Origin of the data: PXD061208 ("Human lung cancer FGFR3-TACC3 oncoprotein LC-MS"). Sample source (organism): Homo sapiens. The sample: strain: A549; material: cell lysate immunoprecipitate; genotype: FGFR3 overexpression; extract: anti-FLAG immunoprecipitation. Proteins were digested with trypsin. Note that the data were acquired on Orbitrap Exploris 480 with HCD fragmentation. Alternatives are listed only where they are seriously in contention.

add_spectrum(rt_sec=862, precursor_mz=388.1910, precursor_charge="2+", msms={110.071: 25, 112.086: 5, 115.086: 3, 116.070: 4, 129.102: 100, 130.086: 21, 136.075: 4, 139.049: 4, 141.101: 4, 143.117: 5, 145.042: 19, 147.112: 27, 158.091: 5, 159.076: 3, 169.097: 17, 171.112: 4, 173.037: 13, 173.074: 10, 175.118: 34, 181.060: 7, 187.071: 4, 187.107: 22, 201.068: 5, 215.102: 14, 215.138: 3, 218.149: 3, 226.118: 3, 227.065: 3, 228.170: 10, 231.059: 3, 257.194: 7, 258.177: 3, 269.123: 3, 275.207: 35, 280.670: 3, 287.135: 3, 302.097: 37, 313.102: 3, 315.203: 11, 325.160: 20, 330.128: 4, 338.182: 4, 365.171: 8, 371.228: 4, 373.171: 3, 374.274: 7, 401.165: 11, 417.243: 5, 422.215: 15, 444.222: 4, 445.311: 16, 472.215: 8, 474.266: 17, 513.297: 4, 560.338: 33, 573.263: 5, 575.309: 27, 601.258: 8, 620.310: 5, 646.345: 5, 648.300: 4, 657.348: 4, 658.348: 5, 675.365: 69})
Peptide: no peptide assigned
Precursor neutral mass: 774.367 Da